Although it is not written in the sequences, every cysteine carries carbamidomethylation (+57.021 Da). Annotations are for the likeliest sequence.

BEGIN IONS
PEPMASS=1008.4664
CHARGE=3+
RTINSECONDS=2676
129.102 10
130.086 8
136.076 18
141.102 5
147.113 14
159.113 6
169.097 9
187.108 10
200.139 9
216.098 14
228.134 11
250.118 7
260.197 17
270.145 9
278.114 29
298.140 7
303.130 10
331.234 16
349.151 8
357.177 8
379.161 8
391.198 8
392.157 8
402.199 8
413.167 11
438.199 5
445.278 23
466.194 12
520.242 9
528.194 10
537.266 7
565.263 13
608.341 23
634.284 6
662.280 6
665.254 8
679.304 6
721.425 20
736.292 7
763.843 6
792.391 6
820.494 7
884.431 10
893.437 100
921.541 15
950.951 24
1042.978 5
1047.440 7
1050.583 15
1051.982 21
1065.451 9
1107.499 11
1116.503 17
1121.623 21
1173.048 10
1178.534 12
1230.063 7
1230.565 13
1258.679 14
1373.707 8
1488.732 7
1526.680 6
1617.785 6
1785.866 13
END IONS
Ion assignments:
147.113 → y1
260.197 → y2
331.234 → y3
445.278 → y4
608.341 → y5
721.425 → y6
820.494 → y7
921.541 → y8
1050.583 → y9
1121.623 → y10
1258.679 → y11
1373.707 → y12
1488.732 → y13
1617.785 → y14
1785.866 → y16
893.437 → y16(2+)
950.951 → y17(2+)
1051.982 → y19(2+)
1116.503 → y20(2+)
1173.048 → y21(2+)
1230.063 → y22(2+)
187.108 → b2
402.199 → b4
565.263 → b5
679.304 → b6
792.391 → b7
129.102 → y1-H2O
130.086 → y1-NH3
884.431 → y16-H2O(2+)
1042.978 → y19-H2O(2+)
1107.499 → y20-H2O(2+)
169.097 → b2-H2O
270.145 → b3-H2O
662.280 → b6-NH3
159.113 → a2
537.266 → a5
200.139 → internal NI-CO
216.098 → internal TN
228.134 → internal NI
250.118 → internal NY-CO
278.114 → internal NY
298.140 → internal PAE
303.130 → internal STN
349.151 → internal YNA
357.177 → internal NIE
379.161 → internal TNY
391.198 → internal YNI
392.157 → internal NYN
413.167 → internal DPAE
466.194 → internal STNY
520.242 → internal YNIE
528.194 → internal PAEDD
665.254 → internal PAEDDH
136.076 → imm Y
1230.565 → y22(2+) 13C
Suggested sequence: VSTNYNIESN(deam)DPAEDDHAETVLYNALK (confidence 0.98)
PTMs: deamidation on N10
Theoretical neutral mass: 3022.3680 Da
Precursor error: +3.1 ppm
Matched intensity: 92%
Observed mass: 3022.377 Da

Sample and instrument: Origin (species): Prevotella intermedia ATCC 25611 = DSM 20706. Peptides were generated by digestion with trypsin. Recorded on Orbitrap Fusion Lumos.